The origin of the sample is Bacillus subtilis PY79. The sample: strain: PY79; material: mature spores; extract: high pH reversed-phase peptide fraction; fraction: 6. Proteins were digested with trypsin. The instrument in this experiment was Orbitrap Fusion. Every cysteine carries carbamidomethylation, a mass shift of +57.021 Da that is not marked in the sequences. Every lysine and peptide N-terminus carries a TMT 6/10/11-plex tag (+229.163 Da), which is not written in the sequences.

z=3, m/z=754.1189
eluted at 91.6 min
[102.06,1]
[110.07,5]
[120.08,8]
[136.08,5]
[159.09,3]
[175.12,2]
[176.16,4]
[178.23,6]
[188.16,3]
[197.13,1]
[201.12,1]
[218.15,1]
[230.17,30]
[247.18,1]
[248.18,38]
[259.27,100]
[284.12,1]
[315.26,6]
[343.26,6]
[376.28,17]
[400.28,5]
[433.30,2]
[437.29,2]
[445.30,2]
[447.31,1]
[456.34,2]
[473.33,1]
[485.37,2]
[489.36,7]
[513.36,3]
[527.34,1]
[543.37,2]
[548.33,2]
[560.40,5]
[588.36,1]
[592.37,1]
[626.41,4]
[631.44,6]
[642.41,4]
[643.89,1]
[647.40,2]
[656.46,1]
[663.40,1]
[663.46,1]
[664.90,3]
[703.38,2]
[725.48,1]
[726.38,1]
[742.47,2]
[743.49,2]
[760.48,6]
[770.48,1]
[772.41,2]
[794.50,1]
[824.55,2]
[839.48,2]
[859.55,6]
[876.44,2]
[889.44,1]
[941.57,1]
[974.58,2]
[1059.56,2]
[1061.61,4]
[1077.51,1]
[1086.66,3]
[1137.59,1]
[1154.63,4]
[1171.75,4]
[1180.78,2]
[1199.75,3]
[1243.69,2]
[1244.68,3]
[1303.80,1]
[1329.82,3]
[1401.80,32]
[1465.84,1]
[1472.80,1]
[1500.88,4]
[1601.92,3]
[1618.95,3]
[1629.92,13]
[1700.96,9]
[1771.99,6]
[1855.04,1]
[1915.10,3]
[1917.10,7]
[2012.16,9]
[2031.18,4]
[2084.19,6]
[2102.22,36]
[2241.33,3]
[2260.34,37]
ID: LISFLQNELNVN[Deamidated]KIR (80%)
Precursor neutral mass: 2259.335 Da
Identified fragments: imm E 102.06, imm F 120.08, y(1) 175.12, intact tag 230.17, a(1) 315.26, b(1) 343.26, b(2) 456.34, b(3) 543.37, y(4) 760.48, y(5) 859.55, b(10) 1401.80, b(11) 1500.88, y(12)-NH3 1700.96, precursor 2260.34